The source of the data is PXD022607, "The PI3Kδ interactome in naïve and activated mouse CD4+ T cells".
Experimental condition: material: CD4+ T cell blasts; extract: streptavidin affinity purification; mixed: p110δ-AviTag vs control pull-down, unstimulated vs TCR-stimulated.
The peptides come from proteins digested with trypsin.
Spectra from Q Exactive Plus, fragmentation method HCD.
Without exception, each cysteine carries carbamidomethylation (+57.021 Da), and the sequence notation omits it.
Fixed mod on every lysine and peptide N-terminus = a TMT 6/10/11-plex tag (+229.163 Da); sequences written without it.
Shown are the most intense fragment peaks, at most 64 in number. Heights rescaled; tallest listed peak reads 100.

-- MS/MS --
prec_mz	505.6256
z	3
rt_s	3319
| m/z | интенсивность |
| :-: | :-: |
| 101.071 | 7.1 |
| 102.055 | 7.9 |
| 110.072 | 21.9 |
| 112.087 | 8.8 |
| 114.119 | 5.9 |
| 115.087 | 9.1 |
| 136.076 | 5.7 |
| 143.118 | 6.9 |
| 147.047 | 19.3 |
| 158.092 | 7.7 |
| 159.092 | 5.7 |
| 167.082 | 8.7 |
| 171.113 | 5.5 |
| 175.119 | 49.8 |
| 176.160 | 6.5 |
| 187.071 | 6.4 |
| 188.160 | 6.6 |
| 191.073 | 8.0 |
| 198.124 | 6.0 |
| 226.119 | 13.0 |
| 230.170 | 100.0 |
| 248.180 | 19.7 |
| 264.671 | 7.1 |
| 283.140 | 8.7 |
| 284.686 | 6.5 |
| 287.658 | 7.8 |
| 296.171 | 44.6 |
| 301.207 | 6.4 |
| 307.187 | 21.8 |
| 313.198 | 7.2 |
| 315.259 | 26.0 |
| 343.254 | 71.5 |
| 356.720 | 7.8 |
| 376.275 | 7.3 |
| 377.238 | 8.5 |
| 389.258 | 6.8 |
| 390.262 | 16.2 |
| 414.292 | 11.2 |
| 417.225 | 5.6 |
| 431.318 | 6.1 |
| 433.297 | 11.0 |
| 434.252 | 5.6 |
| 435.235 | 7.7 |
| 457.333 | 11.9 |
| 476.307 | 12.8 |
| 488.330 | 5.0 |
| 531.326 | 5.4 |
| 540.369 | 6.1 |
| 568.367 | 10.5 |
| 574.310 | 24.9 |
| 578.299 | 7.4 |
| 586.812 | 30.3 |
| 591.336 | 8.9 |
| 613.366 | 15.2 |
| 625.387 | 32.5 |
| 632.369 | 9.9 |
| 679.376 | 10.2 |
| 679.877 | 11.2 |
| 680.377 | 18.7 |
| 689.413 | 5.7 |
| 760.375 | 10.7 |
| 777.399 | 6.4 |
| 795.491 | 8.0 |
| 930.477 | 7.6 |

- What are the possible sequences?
  LPQGLGEPYRR
Confidence in the match: 99%
Other candidates: none in contention

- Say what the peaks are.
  [(101.071, "immonium Q"), (102.055, "immonium E"), (112.087, "immonium R-NH3"), (136.076, "immonium Y"), (143.118, "int(GL-CO)"), (158.092, "y1-NH3"), (171.113, "int(GL)"), (175.119, "y1"), (187.071, "int(GE)"), (198.124, "int(PQ-CO)"), (226.119, "int(PQ)"), (230.170, "tag ion"), (283.140, "int(PQG)"), (287.658, "y4-NH3 2+"), (296.171, "y4 2+"), (315.259, "a1"), (343.254, "b1"), (417.225, "int(PYR)"), (540.369, "a3"), (568.367, "b3"), (574.310, "y4-NH3"), (578.299, "y10-NH3 2+"), (586.812, "y10 2+"), (591.336, "y4"), (625.387, "b4"), (760.375, "y6-NH3"), (777.399, "y6"), (795.491, "b6"), (930.477, "y8-NH3")]